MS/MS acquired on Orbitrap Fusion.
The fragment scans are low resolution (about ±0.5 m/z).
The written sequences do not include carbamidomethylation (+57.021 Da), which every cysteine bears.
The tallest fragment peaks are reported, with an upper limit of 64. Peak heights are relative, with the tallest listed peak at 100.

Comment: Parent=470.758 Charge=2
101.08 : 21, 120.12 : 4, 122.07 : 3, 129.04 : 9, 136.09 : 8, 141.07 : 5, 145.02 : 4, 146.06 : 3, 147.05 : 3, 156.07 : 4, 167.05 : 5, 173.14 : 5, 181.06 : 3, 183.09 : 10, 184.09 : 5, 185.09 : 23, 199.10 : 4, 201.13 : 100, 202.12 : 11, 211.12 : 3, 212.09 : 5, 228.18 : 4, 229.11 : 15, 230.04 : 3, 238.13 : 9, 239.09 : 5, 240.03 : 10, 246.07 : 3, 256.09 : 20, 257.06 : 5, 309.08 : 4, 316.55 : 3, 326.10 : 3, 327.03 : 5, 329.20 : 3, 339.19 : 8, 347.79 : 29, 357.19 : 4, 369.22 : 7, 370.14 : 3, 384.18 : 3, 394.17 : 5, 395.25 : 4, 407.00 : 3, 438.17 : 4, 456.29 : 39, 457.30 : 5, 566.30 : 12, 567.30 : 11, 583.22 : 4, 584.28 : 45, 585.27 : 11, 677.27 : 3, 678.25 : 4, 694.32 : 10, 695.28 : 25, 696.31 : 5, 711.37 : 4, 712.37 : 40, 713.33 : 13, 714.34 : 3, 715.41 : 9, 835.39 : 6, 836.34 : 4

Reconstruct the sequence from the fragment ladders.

Precursor at m/z 470.758 and 2+, hence neutral mass 939.501 Da.

With water plus a proton (19.018) as the starting point, the y ladder from the C-terminus reads:
y? 185.09: +166.07 = residues not identified by this step
y? 256.09: +71.00 = A
y? 369.22: +113.13 = L/I
y? 456.29: +87.07 = S
y? 584.28: +127.99 = K/Q
y? 712.37: +128.09 = K/Q
What is left from the last y ion to MH+: 228.14 = a gap that fits D + L/I, or E + V, or M + P, or N + N (order open)

The b series is read from the N-terminus and starts from a proton (1.007):
b2 229.11: +228.10 = a gap that fits D + L/I, or E + V, or M + P, or N + N (order open)
b3 357.19: +128.08 = K/Q

These steps get as far as [228.10 Da](K/Q)(K/Q)SLA[166.07 Da], leaving the gaps open. L is written for L/I.

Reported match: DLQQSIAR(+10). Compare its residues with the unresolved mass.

228.10 = DL (calculated 228.111)
166.07 = R(+10) (calculated 166.109)
Calculated mass 939.501 Da; observed 939.501 Da.

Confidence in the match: very high, 99%
Fragment annotation:
y1-H2O: 167.05
y1: 185.09
a2: 201.13
b2-H2O: 211.12
b2: 229.11
y2-H2O: 238.13
y2: 256.09
a3: 329.20
b3-H2O: 339.19
y6-H2O^2: 347.79
b3: 357.19
y3: 369.22
y4-H2O: 438.17
y4: 456.29
y5-H2O: 566.30
y5: 584.28
y5 13C: 585.27
y6-H2O: 694.32
y6-NH3: 695.28
y6-NH3 13C: 696.31
y6: 712.37
y6 13C: 713.33